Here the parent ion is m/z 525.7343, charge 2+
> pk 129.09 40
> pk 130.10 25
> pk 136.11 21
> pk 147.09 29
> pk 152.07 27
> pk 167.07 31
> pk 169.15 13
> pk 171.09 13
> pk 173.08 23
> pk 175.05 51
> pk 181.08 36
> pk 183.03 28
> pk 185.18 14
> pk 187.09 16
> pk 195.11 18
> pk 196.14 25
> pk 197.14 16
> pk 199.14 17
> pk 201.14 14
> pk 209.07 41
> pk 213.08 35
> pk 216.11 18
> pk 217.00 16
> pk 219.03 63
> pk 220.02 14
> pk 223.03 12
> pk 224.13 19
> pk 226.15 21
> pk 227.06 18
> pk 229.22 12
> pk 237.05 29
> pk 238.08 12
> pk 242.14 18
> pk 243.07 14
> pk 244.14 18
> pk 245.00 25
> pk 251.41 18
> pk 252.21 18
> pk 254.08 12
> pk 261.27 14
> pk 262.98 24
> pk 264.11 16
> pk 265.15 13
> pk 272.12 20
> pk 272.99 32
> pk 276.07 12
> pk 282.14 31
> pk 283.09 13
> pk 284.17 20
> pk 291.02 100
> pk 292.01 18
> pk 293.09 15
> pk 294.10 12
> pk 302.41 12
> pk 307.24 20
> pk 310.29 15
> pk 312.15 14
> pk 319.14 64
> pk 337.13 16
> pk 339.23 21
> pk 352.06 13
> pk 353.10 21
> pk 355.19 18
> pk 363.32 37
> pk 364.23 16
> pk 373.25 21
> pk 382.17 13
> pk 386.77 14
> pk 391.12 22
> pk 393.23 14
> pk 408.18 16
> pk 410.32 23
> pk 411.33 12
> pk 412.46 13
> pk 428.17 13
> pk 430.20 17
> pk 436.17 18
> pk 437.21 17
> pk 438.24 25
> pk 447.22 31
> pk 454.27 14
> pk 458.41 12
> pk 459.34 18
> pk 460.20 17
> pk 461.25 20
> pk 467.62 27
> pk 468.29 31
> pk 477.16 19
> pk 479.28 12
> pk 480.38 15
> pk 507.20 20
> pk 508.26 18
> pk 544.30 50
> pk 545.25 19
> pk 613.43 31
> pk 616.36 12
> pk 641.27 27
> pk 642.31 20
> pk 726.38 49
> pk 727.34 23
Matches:
1. EPLS(+79.97)PQGSR	99%
Mods: phosphorylation on S4; Chemical formula: C40H68N13O18P; Monoisotopic mass: 1049.4543 Da; Error: -0.2 ppm; Explained intensity: 20%; Precursor neutral mass: 1049.454 Da; Order not shown by the fragments: E1-S4, G7-S8
Assignments: 175.05 (y1+), 199.14 (a2+), 209.07 (b2-H2O+), 272.99 (y5++), 312.15 (a3+), 319.14 (y3+), 447.22 (y4+), 507.20 (b4+), 544.30 (y5+), 545.25 (y5+ 13C), 613.43 (y6-H3PO4+), 726.38 (y7-H3PO4+), 727.34 (y7-H3PO4+ 13C)

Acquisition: The sample analysed here came from Mus musculus. Instrument | Orbitrap Fusion Lumos. Expect fragment mass errors of up to 0.5 m/z.